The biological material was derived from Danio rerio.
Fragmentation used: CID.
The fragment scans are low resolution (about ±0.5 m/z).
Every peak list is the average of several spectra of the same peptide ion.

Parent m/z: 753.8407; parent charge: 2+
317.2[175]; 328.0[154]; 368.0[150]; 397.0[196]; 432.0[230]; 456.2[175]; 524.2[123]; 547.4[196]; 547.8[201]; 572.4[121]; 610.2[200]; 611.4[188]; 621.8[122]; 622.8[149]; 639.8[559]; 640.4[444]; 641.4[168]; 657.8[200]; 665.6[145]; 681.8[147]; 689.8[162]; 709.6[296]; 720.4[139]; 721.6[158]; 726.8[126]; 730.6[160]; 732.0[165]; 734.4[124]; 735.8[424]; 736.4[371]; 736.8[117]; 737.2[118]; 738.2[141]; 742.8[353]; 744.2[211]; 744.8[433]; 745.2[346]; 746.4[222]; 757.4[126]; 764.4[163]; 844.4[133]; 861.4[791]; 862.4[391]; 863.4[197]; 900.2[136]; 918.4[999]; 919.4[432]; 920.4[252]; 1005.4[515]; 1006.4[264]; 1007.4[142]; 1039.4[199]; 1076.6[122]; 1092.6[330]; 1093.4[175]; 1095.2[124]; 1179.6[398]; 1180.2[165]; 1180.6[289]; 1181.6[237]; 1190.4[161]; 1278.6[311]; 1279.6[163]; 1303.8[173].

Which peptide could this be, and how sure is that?
VEVSSSGPGC[+57.0215]DDLGK (very high, 99%)

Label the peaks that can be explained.
y3 317.2, b3 328.0, y5 547.4, y13^2 639.8, p-H2O^2 744.8, y7 764.4, y8-NH3 844.4, y8 861.4, y8 13C 862.4, y9 918.4, y9 13C 919.4, y10 1005.4, y10 13C 1006.4, y11 1092.6, y11 13C 1093.4, y12 1179.6, b12 1190.4, y13 1278.6, y13 13C 1279.6

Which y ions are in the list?
y3, y5, y7, y8, y9, y10, y11, y12 and y13.

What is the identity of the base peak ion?
The peak at m/z 918.4 is the ion y9, which here means the last 9 residues (GPGCDDLGK), charge 1+.

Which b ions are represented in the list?
b3 and b12.

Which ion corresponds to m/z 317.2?
The peak at m/z 317.2 is assigned to y3, which represents the last 3 residues (LGK), charge 1+.